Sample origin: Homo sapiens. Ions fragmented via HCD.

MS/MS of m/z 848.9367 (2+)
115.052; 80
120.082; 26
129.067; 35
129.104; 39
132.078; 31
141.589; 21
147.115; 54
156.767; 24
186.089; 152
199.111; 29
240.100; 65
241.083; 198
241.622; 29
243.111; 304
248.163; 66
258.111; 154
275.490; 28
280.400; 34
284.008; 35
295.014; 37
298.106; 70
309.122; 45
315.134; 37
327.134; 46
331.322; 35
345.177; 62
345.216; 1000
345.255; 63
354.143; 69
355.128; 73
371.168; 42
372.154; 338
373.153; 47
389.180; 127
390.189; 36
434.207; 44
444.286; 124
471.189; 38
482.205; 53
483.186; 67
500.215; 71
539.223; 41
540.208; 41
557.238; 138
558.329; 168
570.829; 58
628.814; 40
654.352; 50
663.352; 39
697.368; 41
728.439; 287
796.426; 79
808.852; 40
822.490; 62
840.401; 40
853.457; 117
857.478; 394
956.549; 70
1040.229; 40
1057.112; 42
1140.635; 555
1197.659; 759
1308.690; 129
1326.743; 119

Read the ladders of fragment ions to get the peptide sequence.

For precursor m/z 848.9367 and charge 2+: neutral mass 1695.859 Da.

The y ladder begins at 19.018 (water plus a proton) and is read from the C-terminus:
y1 147.115: +128.097 = K
y2 248.163: +101.048 = T
y3 345.216: +97.053 = P
y4 444.286: +99.070 = V
y5 558.329: +114.043 = N
y7 728.439: +170.110 = possibly A + V, or G + L/I (order not shown)
y8 857.478: +129.039 = E
y9 956.549: +99.071 = V
y11 1140.635: +184.086 = possibly P + S (order not shown)
y12 1197.659: +57.024 = G
From the end of the y ladder to the whole peptide (MH+): 499.21 = unidentified residues

From a start of one proton (1.007), the b ions read from the N-terminal end:
b 115.052: +114.045 = perhaps N, or G + G
b 243.111: +128.059 = Q
b 372.154: +129.043 = E
b 500.215: +128.061 = Q
b 557.238: +57.023 = G
b 840.401: +283.163 = unidentified residues

Together the steps give [114.045 Da]QEQG[184.086 Da]VE[170.110 Da]NVPTK, with each open stretch written as its mass.

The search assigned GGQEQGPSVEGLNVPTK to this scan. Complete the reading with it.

114.045 Da is GG, whose residues add up to 114.043.
184.086 Da is PS, whose residues add up to 184.085.
170.110 Da is GL, whose residues add up to 170.106.
Whole peptide: calculated 1695.843 Da, measured 1695.859.

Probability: 0.99
Peak annotations: 115.052: b2, 129.104: y1-H2O, 147.115: y1, 186.089: GQ internal, 199.111: PT internal, 240.100: QE-H2O internal, 243.111: b3, 248.163: y2, 258.111: QE internal, 315.134: GQE internal, 345.216: y3, 354.143: b4-H2O, 355.128: b4-NH3, 372.154: b4, 444.286: y4, 482.205: b5-H2O, 483.186: b5-NH3, 500.215: b5, 539.223: b6-H2O, 540.208: b6-NH3, 557.238: b6, 558.329: y5, 570.829: y11++, 654.352: y13-H2O++, 728.439: y7, 840.401: b9, 857.478: y8, 956.549: y9, 1140.635: y11, 1197.659: y12, 1308.690: y13-NH3